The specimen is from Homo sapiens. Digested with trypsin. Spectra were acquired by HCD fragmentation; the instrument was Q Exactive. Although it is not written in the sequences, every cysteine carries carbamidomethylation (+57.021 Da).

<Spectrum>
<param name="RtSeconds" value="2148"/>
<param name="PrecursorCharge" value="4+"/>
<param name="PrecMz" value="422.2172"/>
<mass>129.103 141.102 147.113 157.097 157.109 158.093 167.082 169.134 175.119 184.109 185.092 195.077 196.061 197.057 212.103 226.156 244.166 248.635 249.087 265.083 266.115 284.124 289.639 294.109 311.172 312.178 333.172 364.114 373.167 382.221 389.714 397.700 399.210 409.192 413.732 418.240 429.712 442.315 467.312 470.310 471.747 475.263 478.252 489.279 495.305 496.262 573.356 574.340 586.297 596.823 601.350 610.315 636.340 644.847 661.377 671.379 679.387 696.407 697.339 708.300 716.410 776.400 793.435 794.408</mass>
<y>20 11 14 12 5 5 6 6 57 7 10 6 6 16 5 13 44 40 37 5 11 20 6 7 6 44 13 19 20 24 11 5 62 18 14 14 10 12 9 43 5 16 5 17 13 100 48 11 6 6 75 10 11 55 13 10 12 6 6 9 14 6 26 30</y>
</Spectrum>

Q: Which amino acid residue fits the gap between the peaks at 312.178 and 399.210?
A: The difference is 87.032, which corresponds to serine (S), residue mass 87.032.

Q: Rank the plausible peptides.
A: NPADPQRIPSNPSHR
ID confidence: confident

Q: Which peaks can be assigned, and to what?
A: 157.109 is y1-H2O; 158.093 is y1-NH3; 175.119 is y1; 184.109 is a2; 195.077 is b2-NH3; 212.103 is b2; 248.635 is y4^2; 266.115 is b3-NH3; 284.124 is int. PAD; 312.178 is y2; 382.221 is int. PQR; 397.700 is y7^2; 399.210 is y3; 478.252 is y4-H2O; 495.305 is int. PQRI; 496.262 is y4; 636.340 is y11-NH3^2; 644.847 is y11^2; 679.387 is int. PQRIPS; 697.339 is y6

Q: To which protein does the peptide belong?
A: EGF-containing fibulin-like extracellular matrix protein 1 (EFEMP1, Q12805), residues 142 to 156.